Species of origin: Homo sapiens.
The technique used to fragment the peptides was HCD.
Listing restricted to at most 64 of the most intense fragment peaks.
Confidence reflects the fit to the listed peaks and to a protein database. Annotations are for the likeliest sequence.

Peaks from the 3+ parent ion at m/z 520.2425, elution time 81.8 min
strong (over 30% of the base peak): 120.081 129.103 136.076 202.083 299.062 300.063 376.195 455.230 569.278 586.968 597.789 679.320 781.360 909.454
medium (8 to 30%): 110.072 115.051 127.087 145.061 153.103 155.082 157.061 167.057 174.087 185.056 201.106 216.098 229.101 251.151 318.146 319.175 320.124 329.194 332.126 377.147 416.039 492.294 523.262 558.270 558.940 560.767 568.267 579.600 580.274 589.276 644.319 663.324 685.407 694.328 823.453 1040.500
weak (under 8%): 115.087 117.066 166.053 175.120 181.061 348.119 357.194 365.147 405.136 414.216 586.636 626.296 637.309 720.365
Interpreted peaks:
ion	m/z
GG internal	115.051
SG-CO internal	117.066
imm F	120.081
GP-CO internal	127.087
imm Y	136.076
SG internal	145.061
GP internal	155.082
a2	174.087
y1	175.120
b2-NH3	185.056
PM-CO internal	201.106
b2	202.083
PM internal	229.101
YGP internal	318.146
y3	319.175
b3-NH3	348.119
PMK internal	357.194
b3	365.147
y4	376.195
GPMK internal	414.216
y9++	455.230
y5	523.262
y11-NH3++	560.767
y11++	569.278
y12-NH3++	589.276
y12++	597.789
y6	637.309
y13++	679.320
y7	694.328
y8	781.360
y9	909.454
y10	1040.500
Possible sequences:
  SNYGPMKSGNFGGSR [almost certain]
Elemental formula: C65H99N21O22S | Theoretical neutral mass: 1557.6994 Da | Precursor error: +4.0 ppm | Protein match: Heterogeneous nuclear ribonucleoproteins A2/B1 (HNRNPA2B1, P22626) | Species: Homo sapiens